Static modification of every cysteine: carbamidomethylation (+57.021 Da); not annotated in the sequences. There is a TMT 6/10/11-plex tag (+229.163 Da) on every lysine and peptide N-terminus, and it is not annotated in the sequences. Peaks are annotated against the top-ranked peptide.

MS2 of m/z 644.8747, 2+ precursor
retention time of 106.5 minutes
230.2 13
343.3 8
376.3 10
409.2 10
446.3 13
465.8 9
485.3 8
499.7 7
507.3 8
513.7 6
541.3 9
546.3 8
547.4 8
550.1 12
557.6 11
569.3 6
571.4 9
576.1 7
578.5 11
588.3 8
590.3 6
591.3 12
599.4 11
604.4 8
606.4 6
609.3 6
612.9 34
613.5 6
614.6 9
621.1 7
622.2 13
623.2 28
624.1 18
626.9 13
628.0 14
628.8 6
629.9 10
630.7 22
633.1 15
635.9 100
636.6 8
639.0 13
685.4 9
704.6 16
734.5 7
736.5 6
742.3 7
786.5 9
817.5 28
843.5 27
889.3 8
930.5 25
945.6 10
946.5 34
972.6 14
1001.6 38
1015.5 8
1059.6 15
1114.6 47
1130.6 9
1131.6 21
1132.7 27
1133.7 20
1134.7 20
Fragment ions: 786.5 -> y7, 843.5 -> y8 +G, 972.6 -> y9 +E, 446.3 -> b2 +SE, 590.3 -> b4 +GS, 817.5 -> b6 +NL, 930.5 -> b7 +L, 1001.6 -> b8 +A, 1114.6 -> b9 +I, 485.3 -> b3-H2O, 635.9 -> prec-H2O++
Peptide: SEGSNLLAIR
Assignment confidence: 0.99
Modifications: only the fixed ones
Chemical formula: C52[13C]4H98N15[15N]O18
Calculated monoisotopic mass: 1287.7350 Da
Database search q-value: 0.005
Protein: Secretory phospholipase A2 receptor (Pla2r1, Q62028)
Taxon: Mus musculus
Precursor neutral mass: 1287.735 Da

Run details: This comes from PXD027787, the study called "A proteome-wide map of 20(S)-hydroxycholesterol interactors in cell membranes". Sample from Mus musculus. Recorded for this sample: strain: NIH3T3; material: cell lysate; extract: biotinylated 20(S)-hydroxycholesterol probe pulldown; method: TMT6plex labelling, real-time search. The digestion used trypsin. The experiment used CID for fragmentation. MS2 resolution: low (0.5 m/z tolerance).